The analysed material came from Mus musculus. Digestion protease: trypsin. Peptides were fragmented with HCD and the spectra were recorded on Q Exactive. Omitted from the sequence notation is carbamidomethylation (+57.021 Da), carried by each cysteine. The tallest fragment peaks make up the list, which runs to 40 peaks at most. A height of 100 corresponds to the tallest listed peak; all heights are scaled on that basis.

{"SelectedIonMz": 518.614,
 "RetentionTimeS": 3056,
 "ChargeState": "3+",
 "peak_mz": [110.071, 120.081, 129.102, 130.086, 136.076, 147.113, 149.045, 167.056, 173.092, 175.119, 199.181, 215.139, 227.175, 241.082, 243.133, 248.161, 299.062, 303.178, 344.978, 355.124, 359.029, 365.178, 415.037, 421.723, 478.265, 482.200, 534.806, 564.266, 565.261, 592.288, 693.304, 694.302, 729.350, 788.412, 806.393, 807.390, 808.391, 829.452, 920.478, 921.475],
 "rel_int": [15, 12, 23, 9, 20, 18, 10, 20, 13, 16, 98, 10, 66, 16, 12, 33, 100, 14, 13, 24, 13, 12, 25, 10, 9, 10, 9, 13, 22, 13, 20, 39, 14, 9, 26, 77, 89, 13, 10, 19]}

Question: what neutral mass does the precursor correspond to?
A neutral mass of 1552.820 Da follows from (m/z − 1.00728) × 3.

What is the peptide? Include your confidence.
1) EENLLIIHGTADTK 0.99

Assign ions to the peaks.
Imm-H at 110.071, y1-H2O at 129.102, y1-NH3 at 130.086, y1 at 147.113, y3-H2O 2+ at 173.092, b2-H2O at 241.082, y2 at 248.161, b3-H2O at 355.124, y7 2+ at 365.178, y8 2+ at 421.723, y9 2+ at 478.265, y10 2+ at 534.806, y6 at 592.288, y7 at 729.350